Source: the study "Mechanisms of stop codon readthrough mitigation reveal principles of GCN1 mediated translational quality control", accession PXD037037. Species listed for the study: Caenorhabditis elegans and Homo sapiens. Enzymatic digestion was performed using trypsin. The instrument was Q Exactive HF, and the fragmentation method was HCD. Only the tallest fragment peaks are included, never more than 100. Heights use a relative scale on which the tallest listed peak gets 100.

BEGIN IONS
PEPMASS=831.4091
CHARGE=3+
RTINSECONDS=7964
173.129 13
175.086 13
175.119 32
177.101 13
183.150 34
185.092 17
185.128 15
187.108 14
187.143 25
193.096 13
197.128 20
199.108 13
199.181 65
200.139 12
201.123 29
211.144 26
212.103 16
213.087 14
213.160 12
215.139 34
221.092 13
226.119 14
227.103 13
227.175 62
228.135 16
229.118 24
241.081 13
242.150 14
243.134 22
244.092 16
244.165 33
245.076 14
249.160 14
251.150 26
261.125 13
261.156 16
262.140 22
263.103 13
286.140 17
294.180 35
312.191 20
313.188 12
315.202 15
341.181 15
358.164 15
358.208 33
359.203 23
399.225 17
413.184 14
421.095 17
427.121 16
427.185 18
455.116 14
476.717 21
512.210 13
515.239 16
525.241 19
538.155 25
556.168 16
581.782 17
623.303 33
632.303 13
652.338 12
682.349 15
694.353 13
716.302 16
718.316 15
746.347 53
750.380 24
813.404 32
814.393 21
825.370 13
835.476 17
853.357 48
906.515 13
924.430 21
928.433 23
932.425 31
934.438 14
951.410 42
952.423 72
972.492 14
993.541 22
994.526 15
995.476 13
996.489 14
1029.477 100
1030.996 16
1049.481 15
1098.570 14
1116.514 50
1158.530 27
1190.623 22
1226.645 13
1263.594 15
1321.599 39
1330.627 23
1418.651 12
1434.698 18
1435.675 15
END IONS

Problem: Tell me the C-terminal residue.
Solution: Arginine, symbol R.

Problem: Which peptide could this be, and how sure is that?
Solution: DATQHYHVPLTLSPWGYSTYR [0.99]

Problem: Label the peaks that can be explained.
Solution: 175.119 is y1; 294.180 is int. PLT-H2O; 312.191 is int. PLT; 399.225 is int. TLSP; 427.185 is b7²⁺; 476.717 is b8²⁺; 515.239 is y8²⁺; 525.241 is b9²⁺; 581.782 is b10²⁺; 623.303 is b11-H2O²⁺; 632.303 is b11²⁺; 716.302 is b6; 746.347 is y6; 853.357 is b7; 924.430 is a8; 932.425 is y7; 952.423 is b8; 1029.477 is y8; 1049.481 is b9; 1116.514 is y9; 1263.594 is b11; 1330.627 is y11

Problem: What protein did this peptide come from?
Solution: Probable 5-hydroxyisourate hydrolase R09H10.3 (R09H10.3, Q21882, Caenorhabditis elegans), residues 113 to 133.